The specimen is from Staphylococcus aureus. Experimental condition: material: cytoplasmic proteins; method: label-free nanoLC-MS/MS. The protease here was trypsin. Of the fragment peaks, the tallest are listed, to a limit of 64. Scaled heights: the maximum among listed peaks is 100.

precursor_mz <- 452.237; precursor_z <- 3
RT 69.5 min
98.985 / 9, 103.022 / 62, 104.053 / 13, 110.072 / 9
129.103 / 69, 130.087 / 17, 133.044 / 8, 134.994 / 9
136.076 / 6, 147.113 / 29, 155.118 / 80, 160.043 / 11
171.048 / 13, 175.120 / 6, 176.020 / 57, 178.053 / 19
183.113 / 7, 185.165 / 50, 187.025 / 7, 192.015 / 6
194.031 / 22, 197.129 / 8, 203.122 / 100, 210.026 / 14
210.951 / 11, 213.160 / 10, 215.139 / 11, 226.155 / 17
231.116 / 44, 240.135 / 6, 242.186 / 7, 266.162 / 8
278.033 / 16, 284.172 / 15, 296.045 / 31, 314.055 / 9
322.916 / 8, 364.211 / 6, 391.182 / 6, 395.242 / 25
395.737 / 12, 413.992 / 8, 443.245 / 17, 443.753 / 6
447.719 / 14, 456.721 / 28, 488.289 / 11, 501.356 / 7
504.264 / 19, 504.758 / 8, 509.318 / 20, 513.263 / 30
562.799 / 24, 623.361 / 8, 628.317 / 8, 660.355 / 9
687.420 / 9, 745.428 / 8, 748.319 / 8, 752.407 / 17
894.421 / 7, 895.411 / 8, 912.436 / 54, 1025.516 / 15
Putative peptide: VMVIC(cam)ENPKHK, probability 99%
Mods: carbamidomethylation on C5
Chemical formula: C58H99N17O16S2
Monoisotopic mass: 1353.6897 Da
Intensity explained: 53%
Bonds covered: 9 of 10
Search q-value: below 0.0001
Residues whose order the peaks leave open: P8-K9
Peak identities: 104.053 (imm(M)), 110.072 (imm(H)), 129.103 (y1-H2O), 130.087 (y1-NH3), 133.044 (imm(C(cam))), 147.113 (y1), 185.165 (internal VI-CO), 203.122 (a2), 213.160 (internal VI), 226.155 (internal PK), 231.116 (b2), 266.162 (y2-H2O), 284.172 (y2), 395.242 (y3-NH3), 447.719 (y7-H2O++), 456.721 (y7++), 509.318 (y4), 513.263 (y8++), 562.799 (y9++), 623.361 (y5), 628.317 (y10++), 752.407 (y6), 894.421 (y7-H2O), 895.411 (y7-NH3), 912.436 (y7), 1025.516 (y8)